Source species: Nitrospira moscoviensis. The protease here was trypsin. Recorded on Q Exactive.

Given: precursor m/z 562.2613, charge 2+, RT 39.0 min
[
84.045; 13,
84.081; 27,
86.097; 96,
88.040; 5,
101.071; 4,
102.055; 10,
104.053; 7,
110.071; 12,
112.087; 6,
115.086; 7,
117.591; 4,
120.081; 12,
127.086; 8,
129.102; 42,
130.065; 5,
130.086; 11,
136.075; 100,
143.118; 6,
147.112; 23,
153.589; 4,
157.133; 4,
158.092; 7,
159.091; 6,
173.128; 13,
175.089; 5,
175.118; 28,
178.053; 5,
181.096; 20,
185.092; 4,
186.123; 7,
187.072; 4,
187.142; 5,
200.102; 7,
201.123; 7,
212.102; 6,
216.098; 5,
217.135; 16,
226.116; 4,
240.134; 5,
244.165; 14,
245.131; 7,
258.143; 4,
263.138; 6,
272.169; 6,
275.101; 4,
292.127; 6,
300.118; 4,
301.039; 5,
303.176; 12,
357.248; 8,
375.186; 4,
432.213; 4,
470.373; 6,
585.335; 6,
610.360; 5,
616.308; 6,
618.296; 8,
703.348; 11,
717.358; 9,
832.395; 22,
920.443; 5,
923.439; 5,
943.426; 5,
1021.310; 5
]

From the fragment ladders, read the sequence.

The neutral mass calculated from the precursor m/z 562.2613 and charge 2+ is 1122.508 Da.

With water plus a proton (19.018) as the starting point, the y ladder from the C-terminus reads:
y1 175.118: +156.100 = R
y2 303.176: +128.058 = Q
y3 432.213: +129.037 = E
y4 618.296: +186.083 = W
y5 717.358: +99.062 = V
y6 832.395: +115.037 = D
Delta mass, final y ion to intact peptide (MH+): 291.12 = a gap that may be Q + Y (this step gives no order)

Combined: {291.12}DVWEQR. These steps give only the mass of each gap.

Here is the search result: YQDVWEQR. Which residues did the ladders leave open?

291.12 Da is YQ, whose residues add up to 291.122.
Its calculated mass is 1122.509 Da, and the precursor gives 1122.508.

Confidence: 0.99
Peak labels: 136.075 is imm Y | 175.118 is y1+ | 832.395 is y6+ | 84.045 is imm E-H2O | 303.176 is y2+ | 102.055 is imm E | 717.358 is y5+ | 618.296 is y4+ | 158.092 is y1-NH3+ | 112.087 is imm R-NH3 | 159.091 is imm W | 292.127 is b2+ | 88.040 is imm D | 943.426 is y7-NH3+ | 275.101 is b2-NH3+ | 101.071 is imm Q | 432.213 is y3+